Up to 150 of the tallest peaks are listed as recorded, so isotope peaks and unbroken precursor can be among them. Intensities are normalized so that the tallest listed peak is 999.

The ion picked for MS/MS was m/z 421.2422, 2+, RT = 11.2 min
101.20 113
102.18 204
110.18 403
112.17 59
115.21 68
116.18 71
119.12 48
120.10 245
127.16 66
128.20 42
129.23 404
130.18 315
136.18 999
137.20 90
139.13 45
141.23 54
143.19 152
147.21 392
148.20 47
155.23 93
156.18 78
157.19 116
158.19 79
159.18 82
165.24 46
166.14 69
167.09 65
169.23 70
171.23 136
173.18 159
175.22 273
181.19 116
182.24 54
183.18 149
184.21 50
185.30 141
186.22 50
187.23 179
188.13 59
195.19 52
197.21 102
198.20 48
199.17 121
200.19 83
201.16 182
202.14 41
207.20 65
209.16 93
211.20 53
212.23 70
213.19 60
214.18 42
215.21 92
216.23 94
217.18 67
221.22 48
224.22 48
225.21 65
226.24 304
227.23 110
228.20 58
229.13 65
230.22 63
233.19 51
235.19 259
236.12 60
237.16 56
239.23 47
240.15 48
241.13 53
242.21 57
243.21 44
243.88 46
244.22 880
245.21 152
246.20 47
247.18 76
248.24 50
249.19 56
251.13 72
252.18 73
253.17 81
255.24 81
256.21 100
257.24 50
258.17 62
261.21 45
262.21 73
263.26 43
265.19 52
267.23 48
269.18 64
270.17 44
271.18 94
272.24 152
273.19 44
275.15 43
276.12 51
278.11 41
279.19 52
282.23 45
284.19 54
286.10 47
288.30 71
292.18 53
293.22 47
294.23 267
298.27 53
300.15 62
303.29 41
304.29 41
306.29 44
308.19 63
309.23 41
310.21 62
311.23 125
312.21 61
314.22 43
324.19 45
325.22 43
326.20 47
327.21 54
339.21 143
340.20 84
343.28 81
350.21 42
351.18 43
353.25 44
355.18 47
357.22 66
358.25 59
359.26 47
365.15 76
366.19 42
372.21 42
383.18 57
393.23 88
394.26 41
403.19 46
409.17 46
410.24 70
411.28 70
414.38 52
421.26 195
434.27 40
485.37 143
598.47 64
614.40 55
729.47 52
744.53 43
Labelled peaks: 147.21 = y1 +K, 343.28 = y3 +VP, 414.38 = y4 +A, 485.37 = y5 +A, 357.22 = b3 +ENI, 129.23 = y1-H2O, 339.21 = b3-H2O, 102.18 = a1, 216.23 = a2, 226.24 = y2-H2O or b2-H2O, 244.22 = y2 or b2
Proposed peptide: ENIAAVPK
Conf.: 98%
Theoretical neutral mass: 840.4705 Da | Error: -0.8 ppm | Matched intensity: 19% | Precursor neutral mass: 840.470 Da

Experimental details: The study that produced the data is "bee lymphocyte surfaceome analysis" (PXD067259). Sample from Apis mellifera. Sample conditions: material: hemocytes; extract: cell-surface tryptic shaving peptides. The sample was digested using trypsin. Instrument used: Orbitrap Exploris 240. Fragmentation used: HCD. Fragment m/z values are accurate only to about 0.5.